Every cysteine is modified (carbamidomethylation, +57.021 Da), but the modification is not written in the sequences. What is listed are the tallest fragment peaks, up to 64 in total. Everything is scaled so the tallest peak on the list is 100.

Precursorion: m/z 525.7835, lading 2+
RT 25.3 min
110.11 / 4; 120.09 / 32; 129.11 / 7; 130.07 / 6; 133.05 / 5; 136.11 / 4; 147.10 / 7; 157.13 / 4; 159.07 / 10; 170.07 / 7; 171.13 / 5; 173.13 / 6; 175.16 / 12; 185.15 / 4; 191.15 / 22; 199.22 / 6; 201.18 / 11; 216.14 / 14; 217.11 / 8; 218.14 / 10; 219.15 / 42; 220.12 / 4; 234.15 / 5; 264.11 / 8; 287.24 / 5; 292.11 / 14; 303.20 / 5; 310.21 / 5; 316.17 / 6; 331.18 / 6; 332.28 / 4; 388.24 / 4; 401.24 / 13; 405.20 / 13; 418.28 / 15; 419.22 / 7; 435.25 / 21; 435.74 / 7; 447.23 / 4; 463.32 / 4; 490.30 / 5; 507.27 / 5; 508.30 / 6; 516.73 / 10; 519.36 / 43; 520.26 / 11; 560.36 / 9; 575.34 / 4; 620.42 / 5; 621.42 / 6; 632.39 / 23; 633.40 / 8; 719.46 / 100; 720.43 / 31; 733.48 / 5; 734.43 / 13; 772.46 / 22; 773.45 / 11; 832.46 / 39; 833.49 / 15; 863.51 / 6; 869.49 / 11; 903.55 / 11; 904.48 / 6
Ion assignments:
175.16,y(1) +R
418.28,y(4) +GAD
519.36,y(5) +T
632.39,y(6) +I
719.46,y(7) +S
832.46,y(8) +I
903.55,y(9) +A
219.15,b(2) +FA
332.28,b(3) +I
633.40,b(6) +SIT
157.13,y(1)-H2O
201.18,b(2)-H2O
191.15,a(2)
733.48,a(8)
401.24,b(4)-H2O or y(4)-NH3
516.73,precursor-H2O^2+
520.26,y(5) isotope
720.43,y(7) isotope
833.49,y(8) isotope
904.48,y(9) isotope
Assignment: FAISITGADR [very strong, 99%]
Calculated mass: 1049.5506 Da
Bonds covered: 7 of 9
Protein: PfkB domain protein (Nmar_0922, A9A2A7)
Location: 76-85

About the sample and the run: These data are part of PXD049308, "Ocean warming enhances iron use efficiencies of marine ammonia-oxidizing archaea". The sample under study is from Nitrosopumilus maritimus SCM1. Sample details: strain: SCM1; material: whole cells; medium: trace metal clean medium with 1 mM ammonia. The proteins had been digested by trypsin. For these measurements the instrument was Orbitrap Fusion. Fragment m/z values are accurate only to about 0.5.